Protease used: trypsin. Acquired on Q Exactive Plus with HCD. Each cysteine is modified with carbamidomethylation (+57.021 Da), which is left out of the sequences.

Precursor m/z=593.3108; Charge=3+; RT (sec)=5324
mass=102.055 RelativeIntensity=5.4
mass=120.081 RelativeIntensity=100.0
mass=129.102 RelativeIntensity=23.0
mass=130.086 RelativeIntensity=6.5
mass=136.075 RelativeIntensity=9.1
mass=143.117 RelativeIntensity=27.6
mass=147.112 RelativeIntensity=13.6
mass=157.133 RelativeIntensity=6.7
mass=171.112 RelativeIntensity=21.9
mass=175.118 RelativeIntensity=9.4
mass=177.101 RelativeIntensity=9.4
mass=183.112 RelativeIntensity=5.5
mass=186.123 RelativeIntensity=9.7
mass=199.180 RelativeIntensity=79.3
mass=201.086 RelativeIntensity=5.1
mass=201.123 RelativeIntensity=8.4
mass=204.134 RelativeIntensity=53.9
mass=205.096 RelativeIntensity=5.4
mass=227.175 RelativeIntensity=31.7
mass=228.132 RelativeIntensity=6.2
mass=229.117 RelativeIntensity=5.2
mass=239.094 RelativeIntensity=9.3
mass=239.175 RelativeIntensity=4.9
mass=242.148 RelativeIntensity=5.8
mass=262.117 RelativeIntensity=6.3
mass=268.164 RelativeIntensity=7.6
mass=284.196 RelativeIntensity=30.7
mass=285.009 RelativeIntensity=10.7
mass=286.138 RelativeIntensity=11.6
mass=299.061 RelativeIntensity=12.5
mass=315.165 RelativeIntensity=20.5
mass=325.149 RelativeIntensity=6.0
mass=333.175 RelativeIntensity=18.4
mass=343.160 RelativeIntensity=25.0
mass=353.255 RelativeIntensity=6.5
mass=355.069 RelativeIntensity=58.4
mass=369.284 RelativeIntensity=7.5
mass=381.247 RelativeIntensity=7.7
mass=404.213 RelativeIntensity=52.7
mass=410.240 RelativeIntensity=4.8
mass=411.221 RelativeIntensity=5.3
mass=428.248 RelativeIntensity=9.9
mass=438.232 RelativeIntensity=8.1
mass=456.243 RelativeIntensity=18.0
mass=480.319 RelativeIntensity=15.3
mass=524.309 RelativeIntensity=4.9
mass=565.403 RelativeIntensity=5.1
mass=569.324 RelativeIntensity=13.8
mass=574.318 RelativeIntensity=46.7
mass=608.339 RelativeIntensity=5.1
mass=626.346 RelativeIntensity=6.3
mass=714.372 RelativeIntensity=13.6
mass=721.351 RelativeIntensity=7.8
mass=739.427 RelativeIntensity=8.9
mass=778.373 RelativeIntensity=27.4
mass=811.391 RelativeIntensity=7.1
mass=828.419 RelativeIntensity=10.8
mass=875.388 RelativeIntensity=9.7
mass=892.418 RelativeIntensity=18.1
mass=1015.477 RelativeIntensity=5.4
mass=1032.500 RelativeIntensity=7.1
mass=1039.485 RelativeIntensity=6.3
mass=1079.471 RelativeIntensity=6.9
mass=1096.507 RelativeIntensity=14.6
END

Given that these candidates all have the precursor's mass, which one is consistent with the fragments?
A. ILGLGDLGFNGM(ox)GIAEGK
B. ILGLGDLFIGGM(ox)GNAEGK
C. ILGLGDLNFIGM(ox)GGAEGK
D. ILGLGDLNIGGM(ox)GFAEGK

A

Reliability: confident
Fragment annotation:
* 102.055 = immonium E
* 120.081 = immonium F
* 129.102 = y1-H2O
* 130.086 = y1-NH3
* 143.117 = internal LG-CO
* 147.112 = y1
* 171.112 = internal LG
* 177.101 = internal GF-CO
* 186.123 = y2-H2O
* 199.180 = a2
* 201.086 = internal AE
* 201.123 = internal DL-CO
* 204.134 = y2
* 205.096 = internal GF
* 227.175 = b2
* 228.132 = internal GLG
* 229.117 = internal DL
* 242.148 = internal GIA
* 262.117 = internal FN
* 284.196 = b3
* 286.138 = internal LGD
* 315.165 = y3-H2O
* 333.175 = y3
* 343.160 = internal GLGD
* 404.213 = y4
* 569.324 = b6
* 574.318 = y6
* 714.372 = y8-CH4SO
* 721.351 = y7
* 739.427 = b8
* 778.373 = y8
* 828.419 = y9-CH4SO
* 875.388 = y9-NH3
* 892.418 = y9
* 1039.485 = y10
* 1079.471 = y11-NH3
* 1096.507 = y11